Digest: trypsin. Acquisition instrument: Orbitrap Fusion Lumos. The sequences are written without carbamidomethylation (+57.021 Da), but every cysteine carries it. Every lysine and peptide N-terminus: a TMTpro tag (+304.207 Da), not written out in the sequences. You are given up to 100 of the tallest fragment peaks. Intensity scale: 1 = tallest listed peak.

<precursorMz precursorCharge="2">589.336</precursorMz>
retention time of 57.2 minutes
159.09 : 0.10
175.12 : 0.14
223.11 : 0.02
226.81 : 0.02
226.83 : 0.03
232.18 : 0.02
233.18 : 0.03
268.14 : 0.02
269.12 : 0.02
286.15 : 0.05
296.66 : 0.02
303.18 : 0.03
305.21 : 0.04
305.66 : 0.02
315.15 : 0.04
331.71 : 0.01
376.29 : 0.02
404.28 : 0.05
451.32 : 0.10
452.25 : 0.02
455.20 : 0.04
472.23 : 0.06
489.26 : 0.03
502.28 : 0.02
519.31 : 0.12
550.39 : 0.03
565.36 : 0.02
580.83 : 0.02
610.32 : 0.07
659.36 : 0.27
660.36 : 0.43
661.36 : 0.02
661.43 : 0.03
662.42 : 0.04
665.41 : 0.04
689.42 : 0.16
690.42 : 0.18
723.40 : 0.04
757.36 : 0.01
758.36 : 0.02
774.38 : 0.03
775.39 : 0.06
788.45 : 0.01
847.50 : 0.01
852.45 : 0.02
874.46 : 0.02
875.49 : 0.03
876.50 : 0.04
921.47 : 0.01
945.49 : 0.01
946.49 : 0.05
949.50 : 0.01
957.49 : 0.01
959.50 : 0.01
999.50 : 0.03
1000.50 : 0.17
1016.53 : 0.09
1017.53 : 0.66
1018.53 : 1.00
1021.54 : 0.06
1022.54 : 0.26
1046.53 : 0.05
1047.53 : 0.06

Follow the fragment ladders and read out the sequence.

Precursor m/z 589.336 at 2+ works out to 1176.657 Da neutral mass.

Start at 19.018 (water plus a proton) and follow the y series from the C-terminus:
y1 175.12: +156.10 = R
y2 303.18: +128.06 = Q
y3 489.26: +186.08 = W
y5 659.36: +170.10 = possibly A + V, or G + L/I (order not shown)
y6 774.38: +115.02 = D
How far from the last y ion to MH+? 403.28 = V with the terminal +304.21

b series (read from the N-terminus; start 1.007, a proton):
b1 404.28: +403.27 = V with the terminal +304.21
b2 519.31: +115.03 = D
b4 689.42: +170.11 = possibly A + V, or G + L/I (order not shown)
b5 875.49: +186.07 = W
Last b -> MH+ - H2O (whole peptide): 284.16 = possibly Q + R (order not shown)

Combined: VD(170.11 Da)WQR. These steps give only the mass of each gap.

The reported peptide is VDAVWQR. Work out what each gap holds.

170.11 = AV (calculated 170.106)
Whole peptide: calculated 1176.658 Da, measured 1176.657.

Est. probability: 95%
Explained peaks:
659.36 y5
689.42 b4
175.12 y1
519.31 b2
159.09 imm W
472.23 y3-NH3
404.28 b1
286.15 y2-NH3
305.21 tag ion
303.18 y2
489.26 y3
875.49 b5
774.38 y6
376.29 a1
847.50 a5
757.36 y6-NH3
Apparently also in the isolation window: M[+15.9949]TGLESYDVK, charge 3, m/z 589.65; its peaks: y1 451.32, y2 550.39, b3 610.32, y3 665.41, b4 723.40, b5 852.45